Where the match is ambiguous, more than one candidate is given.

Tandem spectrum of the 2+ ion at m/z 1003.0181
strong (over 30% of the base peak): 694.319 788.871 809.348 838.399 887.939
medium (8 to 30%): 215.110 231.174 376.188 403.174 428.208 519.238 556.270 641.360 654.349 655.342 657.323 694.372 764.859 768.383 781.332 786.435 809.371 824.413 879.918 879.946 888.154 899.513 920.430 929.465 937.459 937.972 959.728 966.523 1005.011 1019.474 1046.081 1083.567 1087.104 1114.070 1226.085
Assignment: VFENGFDPLSLQNDVVVL (high)
PTMs: none; Molecular formula: C92H141N21O29; Calculated mass: 2004.0204 Da; Error: +0.6 ppm; Backbone bonds with an ion: 7 of 17; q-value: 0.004; From protein: Elastase, neutrophil expressed (ELANE, G3MWP1); Residues: 104-121; Protein's organism: Bos taurus; Precursor neutral mass: 2004.022 Da; Specificity: one end was not made by the enzyme; Residues whose order the peaks leave open: V1-E3, N4-F6, P8-L9, Q12-V16, V17-L18
Identified fragments: 231.174 (y2); 786.435 (y7); 899.513 (y8); 376.188 (b3); 694.319 (b6); 809.348 (b7); 1019.474 (b9); 641.360 (y6-17)

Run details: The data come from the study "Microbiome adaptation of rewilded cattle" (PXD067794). The sample is from Bos taurus. The sample: material: feces; setting: rewilded free-ranging herd, forest and coastal foraging; extract: microbial cell protein, in-gel tryptic digest. The protease here was trypsin. For these measurements the instrument was timsTOF Pro.